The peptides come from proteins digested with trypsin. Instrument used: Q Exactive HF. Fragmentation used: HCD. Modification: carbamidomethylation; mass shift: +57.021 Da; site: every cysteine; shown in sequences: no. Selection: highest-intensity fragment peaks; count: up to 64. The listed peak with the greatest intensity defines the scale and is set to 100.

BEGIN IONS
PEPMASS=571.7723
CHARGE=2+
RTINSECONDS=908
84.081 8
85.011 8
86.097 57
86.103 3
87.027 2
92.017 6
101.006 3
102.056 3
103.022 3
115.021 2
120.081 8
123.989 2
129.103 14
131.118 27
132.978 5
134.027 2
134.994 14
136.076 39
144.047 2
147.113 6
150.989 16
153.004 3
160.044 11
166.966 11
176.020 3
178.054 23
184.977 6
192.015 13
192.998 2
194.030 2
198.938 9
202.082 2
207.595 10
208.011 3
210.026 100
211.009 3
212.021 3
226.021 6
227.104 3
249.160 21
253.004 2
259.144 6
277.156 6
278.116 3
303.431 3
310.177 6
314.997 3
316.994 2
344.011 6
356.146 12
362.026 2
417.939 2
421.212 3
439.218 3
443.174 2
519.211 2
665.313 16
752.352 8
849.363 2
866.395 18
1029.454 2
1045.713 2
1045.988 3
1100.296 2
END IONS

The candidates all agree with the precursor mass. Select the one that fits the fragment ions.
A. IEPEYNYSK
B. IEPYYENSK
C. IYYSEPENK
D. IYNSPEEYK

IYNSPEEYK, listed as D. How many b and y ions match? 2 for A, 2 for B, 4 for C and 8 for D.

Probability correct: 0.99
Peak identities: {"86.097": "L/I immonium", "136.076": "Y immonium", "249.160": "a2", "866.395": "y7", "665.313": "y5", "129.103": "y1-H2O", "356.146": "internal PEE", "84.081": "K-NH3 immonium", "752.352": "y6", "310.177": "y2", "147.113": "y1", "259.144": "b2-H2O", "277.156": "b2", "102.056": "E immonium", "421.212": "y3-H2O", "439.218": "y3", "849.363": "y7-NH3", "1029.454": "y8", "519.211": "internal PEEY", "443.174": "internal SPEE"}